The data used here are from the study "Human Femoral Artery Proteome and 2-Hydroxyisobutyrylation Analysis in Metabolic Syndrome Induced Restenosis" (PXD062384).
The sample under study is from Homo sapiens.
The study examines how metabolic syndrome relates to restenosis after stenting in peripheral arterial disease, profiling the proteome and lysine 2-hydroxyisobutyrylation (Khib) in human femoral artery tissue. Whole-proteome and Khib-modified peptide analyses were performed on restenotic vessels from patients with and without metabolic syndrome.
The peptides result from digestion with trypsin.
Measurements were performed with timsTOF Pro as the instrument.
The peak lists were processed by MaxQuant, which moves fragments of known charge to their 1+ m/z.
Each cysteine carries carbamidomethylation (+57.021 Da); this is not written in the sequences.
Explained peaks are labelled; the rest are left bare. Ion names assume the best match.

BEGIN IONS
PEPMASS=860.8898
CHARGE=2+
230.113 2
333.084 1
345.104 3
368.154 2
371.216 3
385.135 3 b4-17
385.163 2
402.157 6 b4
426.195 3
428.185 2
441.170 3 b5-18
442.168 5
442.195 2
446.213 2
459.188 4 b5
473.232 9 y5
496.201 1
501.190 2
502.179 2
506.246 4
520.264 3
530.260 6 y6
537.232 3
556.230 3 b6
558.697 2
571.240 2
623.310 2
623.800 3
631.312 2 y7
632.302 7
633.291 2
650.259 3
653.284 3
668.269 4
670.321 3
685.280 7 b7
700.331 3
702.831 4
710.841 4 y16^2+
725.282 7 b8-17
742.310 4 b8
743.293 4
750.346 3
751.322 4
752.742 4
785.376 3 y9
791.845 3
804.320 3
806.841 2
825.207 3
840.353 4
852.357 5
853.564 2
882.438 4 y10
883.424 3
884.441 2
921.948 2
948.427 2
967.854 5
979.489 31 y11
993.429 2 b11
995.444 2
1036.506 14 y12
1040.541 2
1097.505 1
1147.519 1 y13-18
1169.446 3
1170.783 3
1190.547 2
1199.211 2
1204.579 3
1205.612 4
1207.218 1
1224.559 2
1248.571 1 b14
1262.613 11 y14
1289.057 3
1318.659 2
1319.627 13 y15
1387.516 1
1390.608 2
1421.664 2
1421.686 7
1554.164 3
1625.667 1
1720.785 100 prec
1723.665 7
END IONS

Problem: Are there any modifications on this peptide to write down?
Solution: Yes, it carries deamidation on Q7.

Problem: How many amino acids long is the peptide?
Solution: The peptide has 19 residues.

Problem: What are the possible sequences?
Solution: NGETGPQ[+0.9840]GPPGPTGPGGDK
Conf.: 0.98